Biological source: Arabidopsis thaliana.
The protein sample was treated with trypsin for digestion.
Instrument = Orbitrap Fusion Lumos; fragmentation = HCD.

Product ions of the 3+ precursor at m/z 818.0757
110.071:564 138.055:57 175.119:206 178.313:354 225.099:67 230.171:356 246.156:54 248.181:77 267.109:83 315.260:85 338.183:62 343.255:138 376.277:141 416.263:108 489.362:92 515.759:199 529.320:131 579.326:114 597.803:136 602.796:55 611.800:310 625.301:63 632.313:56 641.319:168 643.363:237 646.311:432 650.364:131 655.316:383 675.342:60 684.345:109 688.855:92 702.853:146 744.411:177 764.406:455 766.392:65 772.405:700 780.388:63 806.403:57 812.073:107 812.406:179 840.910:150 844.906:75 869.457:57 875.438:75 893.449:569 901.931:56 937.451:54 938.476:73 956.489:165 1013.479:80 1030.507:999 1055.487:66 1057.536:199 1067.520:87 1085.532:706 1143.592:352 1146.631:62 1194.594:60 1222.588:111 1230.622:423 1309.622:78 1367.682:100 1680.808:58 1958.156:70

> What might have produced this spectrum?
[TMT6plex]-IGENEPSEHSIHENAYGLAR - high

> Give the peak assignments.
110.071: imm(H)
175.119: y1+
225.099: internal HS
230.171: intact tag
246.156: y2+
267.109: internal EH
315.260: a1+
338.183: internal HSI
343.255: b1+
416.263: y4+
515.759: y9++
529.320: b3+
579.326: y5+
602.796: b9-H2O++
611.800: b9++
643.363: b4+
646.311: b10-H2O++
650.364: y6+
655.316: b10++
675.342: y12-H2O++
684.345: y12++
702.853: b11-H2O++
744.411: a5+
764.406: y7+
772.405: b5+
780.388: b12++
812.073: p-H2O+++
812.406: p-NH3+++
840.910: y15++
844.906: b13++
869.457: b6+
875.438: y8-H2O+
893.449: y8+
901.931: b14++
937.451: b15++
938.476: b7-H2O+
956.489: b7+
1013.479: y9-NH3+
1030.507: y9+
1055.487: y19++
1057.536: a8+
1067.520: b8-H2O+
1085.532: b8+
1143.592: y10+
1194.594: a9+
1222.588: b9+
1230.622: y11+
1309.622: b10+
1367.682: y12+
1680.808: y15+

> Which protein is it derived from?
Fructose-bisphosphate aldolase 8, cytosolic (FBA8, Q9LF98), residues 149 to 168 (not unique: other genes encoding it, 2).